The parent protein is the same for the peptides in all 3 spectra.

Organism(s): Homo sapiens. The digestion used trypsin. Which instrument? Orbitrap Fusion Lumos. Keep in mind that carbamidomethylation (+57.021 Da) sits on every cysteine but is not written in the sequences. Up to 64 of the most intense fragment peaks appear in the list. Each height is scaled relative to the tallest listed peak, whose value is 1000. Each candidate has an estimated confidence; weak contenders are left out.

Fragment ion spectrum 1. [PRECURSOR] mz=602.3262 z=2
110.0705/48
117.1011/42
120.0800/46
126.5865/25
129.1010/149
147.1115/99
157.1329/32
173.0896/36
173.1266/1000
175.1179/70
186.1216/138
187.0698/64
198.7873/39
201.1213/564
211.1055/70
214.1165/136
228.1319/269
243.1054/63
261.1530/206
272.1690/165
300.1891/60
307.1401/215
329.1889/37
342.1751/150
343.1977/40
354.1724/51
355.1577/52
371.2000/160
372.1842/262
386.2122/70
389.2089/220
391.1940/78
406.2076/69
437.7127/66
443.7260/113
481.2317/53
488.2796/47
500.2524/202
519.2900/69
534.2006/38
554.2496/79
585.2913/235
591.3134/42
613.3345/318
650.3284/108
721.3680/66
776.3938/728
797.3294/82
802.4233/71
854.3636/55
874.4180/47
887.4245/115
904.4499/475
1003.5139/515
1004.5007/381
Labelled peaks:
y1+ +R: 175.1179
y2+ +P: 272.1690
y3+ +N: 386.2122
y4+ +N: 500.2524
y5+ +L: 613.3345
y6+ +Y: 776.3938
y7+ +Q: 904.4499
y8+ +V: 1003.5139
b2+ +TV: 201.1213
b3+ +V: 300.1891
b5+ +QY: 591.3134
y7-NH3+: 887.4245
a2+: 173.1266
VQ internal: 228.1319
LNN internal: 342.1751
VQY internal: 391.1940
Sequence: TVVQYLNNPR
Confidence in the match: 99%

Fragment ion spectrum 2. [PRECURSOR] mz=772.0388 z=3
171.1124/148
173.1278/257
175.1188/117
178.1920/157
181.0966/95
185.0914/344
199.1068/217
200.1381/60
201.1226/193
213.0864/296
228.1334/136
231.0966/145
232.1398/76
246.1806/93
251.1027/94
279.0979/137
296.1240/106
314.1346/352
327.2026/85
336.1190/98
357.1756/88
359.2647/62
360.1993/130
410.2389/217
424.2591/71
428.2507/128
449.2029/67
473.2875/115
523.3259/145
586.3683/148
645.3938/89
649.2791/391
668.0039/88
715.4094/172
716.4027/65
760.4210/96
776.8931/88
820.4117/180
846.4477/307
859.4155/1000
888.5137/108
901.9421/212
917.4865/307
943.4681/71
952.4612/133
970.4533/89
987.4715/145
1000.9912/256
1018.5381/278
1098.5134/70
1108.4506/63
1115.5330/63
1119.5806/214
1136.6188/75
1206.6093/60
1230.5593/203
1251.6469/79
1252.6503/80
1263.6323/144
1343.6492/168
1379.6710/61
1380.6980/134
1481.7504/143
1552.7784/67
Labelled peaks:
y2+ +VK: 246.1806
y3+ +L: 359.2647
y6+ +TAN: 645.3938
y7+ +D: 760.4210
y8+ +K: 888.5137
y10+ +TF: 1136.6188
y11+ +D: 1251.6469
y12+ +E: 1380.6980
y13+ +T: 1481.7504
y14+ +A: 1552.7784
y14++: 776.8931
y15++ +S: 820.4117
y16++ +Y: 901.9421
y17++ +T: 952.4612
y18++ +P: 1000.9912
b2+ +DP: 213.0864
b3+ +T: 314.1346
y17-H2O++: 943.4681
b3-H2O+: 296.1240
a2+: 185.0914
NLV internal: 327.2026
PTYS internal: 449.2029
y11+ iso1: 1252.6503
Sequence: DPTPTYSATEDTFKDTANLVK
Confidence in the match: 99%

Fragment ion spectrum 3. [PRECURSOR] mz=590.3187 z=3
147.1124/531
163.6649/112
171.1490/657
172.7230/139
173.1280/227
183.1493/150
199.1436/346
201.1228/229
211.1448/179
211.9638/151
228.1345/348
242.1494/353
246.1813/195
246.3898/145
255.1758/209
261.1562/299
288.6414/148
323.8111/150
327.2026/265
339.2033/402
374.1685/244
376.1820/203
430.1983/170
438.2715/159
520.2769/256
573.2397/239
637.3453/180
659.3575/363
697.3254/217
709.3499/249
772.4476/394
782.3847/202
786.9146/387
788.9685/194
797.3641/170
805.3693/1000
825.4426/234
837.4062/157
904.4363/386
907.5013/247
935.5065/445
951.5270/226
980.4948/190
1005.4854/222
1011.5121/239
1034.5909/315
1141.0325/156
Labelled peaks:
y1+ +K: 147.1124
y2+ +N: 261.1562
y3+ +D: 376.1820
y7+: 805.3693
y8+ +V: 904.4363
y9+ +T: 1005.4854
b2+ +VV: 199.1436
b3+ +Q: 327.2026
b10-NH3+: 1034.5909
a2+: 171.1490
QPI internal: 339.2033
VQPI internal: 438.2715
Sequence: VVQPIQVTVSENVDNK
Confidence in the match: 99%

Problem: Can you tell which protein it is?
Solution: Low-density lipoprotein receptor-related protein 2 (LRP2, P98164).